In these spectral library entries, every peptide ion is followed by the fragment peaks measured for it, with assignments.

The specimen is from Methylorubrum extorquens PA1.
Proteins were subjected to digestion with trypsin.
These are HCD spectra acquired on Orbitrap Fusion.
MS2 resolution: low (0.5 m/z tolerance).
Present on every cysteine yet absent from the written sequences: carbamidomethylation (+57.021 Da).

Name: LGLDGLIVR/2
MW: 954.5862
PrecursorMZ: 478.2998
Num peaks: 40
120.19 8
129.12 6
143.07 27 a2+
159.05 5
171.05 39 b2+
175.10 20 y1+
183.18 5
201.07 5
229.17 12
239.22 8
274.30 14 y2+
284.14 9 b3+
286.13 14
351.23 5
353.23 10
354.27 4
370.25 4 y3-NH3+
381.36 4 b4-H2O+
387.25 30 y3+
388.23 5 y3+ isotope
399.29 11 b4+
438.25 4 b5-H2O+
456.33 8 b5+
469.69 4
473.31 8
474.37 4
500.42 13 y4+
501.37 5 y4+ isotope
502.20 4
541.33 4 a6+
557.46 95 y5+
558.42 20 y5+ isotope
654.67 4
672.57 100 y6+
673.45 26 y6+ isotope
785.59 24 y7+
786.54 7 y7+ isotope
824.70 4 y8-H2O+
842.61 63 y8+
843.60 22 y8+ isotope
Estimated probability: 99%

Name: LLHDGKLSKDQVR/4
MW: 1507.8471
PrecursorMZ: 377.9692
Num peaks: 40
110.25 16 Imm-H
129.07 66
165.97 10
169.08 8
175.09 14 y1+
187.10 27
199.16 20 a2+
212.25 13
235.12 12
251.13 18
253.11 27
267.24 10
274.18 9 y2+
314.63 8
323.25 26 y5++
332.37 17
344.49 10 y9+++
366.62 23
367.33 11
380.89 28
402.32 22 y3+
414.41 11
422.65 23
423.59 18
428.54 100 y11+++
432.43 9
444.44 9
454.61 11
465.80 8
466.53 9
479.44 8 b4+
498.01 22
516.15 15 y9++
517.37 42 y4+
518.39 13
573.67 30 y10++
645.54 13 y5+
732.54 19 y6+
733.49 11 y6+ isotope
845.65 8 y7+
Estimated probability: 99%

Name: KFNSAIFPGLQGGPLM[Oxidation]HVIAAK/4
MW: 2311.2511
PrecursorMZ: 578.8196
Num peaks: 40
120.08 90 Imm-F
129.05 29
147.04 21 y1+
154.97 14
174.98 15
201.23 17 y2-NH3+
207.03 28
208.11 13
218.23 12 y2+
272.16 44
273.22 21
274.36 14
289.22 16 y3+
396.26 14
402.37 12 y4+
481.04 30
481.69 23
496.82 19
498.89 15
502.55 100 y15+++
523.53 16
548.23 16 b5+
552.27 25
555.48 22 y11++
610.02 28
610.88 47
619.48 27 y12++
638.59 18 y6+
643.53 13
656.52 12
661.49 59 b6+
662.60 24 b6+ isotope
695.74 15
720.88 30
721.73 12
753.36 73 y15++
775.48 14
780.56 17
785.40 13 y7+
808.58 28 b7+
Estimated probability: 99%

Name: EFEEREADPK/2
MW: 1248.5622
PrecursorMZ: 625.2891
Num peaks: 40
129.10 16 y1-H2O+
130.13 4
147.19 6 y1+
209.13 2
226.23 15 y2-H2O+
244.15 100 y2+
245.12 8
258.26 2
304.16 3
329.37 2
381.41 2
472.68 3
497.25 3
509.33 2
512.36 4
552.32 3
559.26 2
560.14 2
567.18 7
567.96 2
576.19 53
576.94 11
593.33 2
601.43 2
603.19 5
603.91 2
606.77 2
616.23 6
715.64 3 y6+
720.61 2
820.61 2 b6+
855.54 2
864.01 3
988.58 10 b8-H2O+
989.54 4
1005.69 5
1006.52 69 b8+
1007.54 19 b8+ isotope
1022.71 2
1121.36 2
Estimated probability: 99%

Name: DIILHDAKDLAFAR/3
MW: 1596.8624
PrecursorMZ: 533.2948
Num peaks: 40
129.11 13
156.09 9
175.12 14 y1+
185.23 10
199.10 14
201.19 100 a2+
227.18 7
229.25 42 b2+
251.06 11
253.24 12
342.21 16 b3+
366.28 7
381.90 12
393.24 23 y3+
410.75 8 y7++
419.60 9
457.46 31 y12+++
464.49 27 y4+
504.16 14 y9++
511.05 11
563.44 12 y10-H2O++
572.34 81 y10++
573.04 24
577.55 26 y5+
578.46 7 y5+ isotope
624.47 8
629.12 58 y11++
630.07 12
677.57 8
681.61 25
685.66 85 y12++
686.92 16
692.51 37 y6+
752.56 16
795.65 8
820.67 10 y7+
891.72 15 y8+
892.68 7 y8+ isotope
906.69 8 b8+
1006.62 29 y9+
Estimated probability: 99%